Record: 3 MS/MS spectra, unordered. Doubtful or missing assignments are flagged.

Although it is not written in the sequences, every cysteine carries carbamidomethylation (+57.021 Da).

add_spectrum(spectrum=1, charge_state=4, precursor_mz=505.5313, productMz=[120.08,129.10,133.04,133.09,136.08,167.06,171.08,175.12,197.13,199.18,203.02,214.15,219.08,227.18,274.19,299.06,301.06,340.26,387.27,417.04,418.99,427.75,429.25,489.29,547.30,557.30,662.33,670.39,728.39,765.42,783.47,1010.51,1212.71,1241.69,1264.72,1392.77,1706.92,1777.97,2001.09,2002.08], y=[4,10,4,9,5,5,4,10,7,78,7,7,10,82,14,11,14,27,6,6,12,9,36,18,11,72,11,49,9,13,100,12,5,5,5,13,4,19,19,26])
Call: QIAADKQYK(+42.05)GIVDCIVR
Estimated confidence: fair, 70%
Also possible: QIAADK(+42.05)QYKGIVDCIVR, speculative, 10%
These differ only in where the modification sits.
Assignments (first sequence): 133.04 = immonium C(cam); 136.08 = immonium Y; 175.12 = y1; 214.15 = a2; 274.19 = y2; 387.27 = y3; 547.30 = y4; 662.33 = y5; 670.39 = b12-18^2; 728.39 = b13-17^2; 1241.69 = b11-17; 1264.72 = y10; 1392.77 = y11; 1706.92 = y14; 1777.97 = y15

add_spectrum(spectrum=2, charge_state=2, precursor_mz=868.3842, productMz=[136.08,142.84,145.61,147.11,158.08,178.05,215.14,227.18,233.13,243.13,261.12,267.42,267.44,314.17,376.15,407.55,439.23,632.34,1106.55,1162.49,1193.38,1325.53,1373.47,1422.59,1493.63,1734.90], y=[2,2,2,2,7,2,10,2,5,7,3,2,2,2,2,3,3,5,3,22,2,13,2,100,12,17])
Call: ELAPYDENW(+31.99)FYTR
Estimated confidence: speculative, 35%
Also possible: -
Assignments: 136.08 = immonium Y; 215.14 = a2; 233.13 = PY-28 internal; 243.13 = b2; 261.12 = PY internal; 314.17 = b3; 376.15 = PYD internal; 439.23 = y3; 1162.49 = y8; 1325.53 = y9; 1422.59 = y10; 1493.63 = y11

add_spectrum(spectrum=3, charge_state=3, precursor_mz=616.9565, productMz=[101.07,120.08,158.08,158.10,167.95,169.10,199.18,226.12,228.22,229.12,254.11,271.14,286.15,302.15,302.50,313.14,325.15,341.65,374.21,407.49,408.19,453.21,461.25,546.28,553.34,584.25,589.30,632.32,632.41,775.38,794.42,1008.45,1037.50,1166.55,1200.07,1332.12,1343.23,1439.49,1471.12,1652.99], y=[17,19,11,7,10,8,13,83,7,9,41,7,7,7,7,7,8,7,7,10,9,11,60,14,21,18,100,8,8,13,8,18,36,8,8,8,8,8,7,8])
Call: N(-17.03)GVQAMVEFDSVQSAQR
Estimated confidence: tentative, 40%
Also possible: NGVQ(-17.03)AMVEFDSVQSAQR, speculative, 30%
These differ only in where the modification sits.
Assignments (first sequence): 101.07 = immonium Q; 120.08 = immonium F; 158.10 = y1-17; 226.12 = a3; 229.12 = VE internal; 254.11 = b3; 286.15 = y2-17; 302.15 = AMV internal; 374.21 = y3; 453.21 = b5; 461.25 = y4; 584.25 = b6; 589.30 = y5; 1037.50 = y9; 1166.55 = y10

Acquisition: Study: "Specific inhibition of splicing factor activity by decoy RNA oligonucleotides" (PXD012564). Species: Homo sapiens. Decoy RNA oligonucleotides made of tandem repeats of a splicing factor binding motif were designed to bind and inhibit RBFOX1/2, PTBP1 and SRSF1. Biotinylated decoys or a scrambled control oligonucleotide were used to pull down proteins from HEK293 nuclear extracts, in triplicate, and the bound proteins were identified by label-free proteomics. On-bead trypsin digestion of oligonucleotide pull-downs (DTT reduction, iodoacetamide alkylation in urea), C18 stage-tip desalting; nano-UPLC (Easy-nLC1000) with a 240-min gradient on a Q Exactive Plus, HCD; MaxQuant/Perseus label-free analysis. Protease used: trypsin. Peaks come from MaxQuant's processed lists, in which most multiply charged fragments are given as 1+.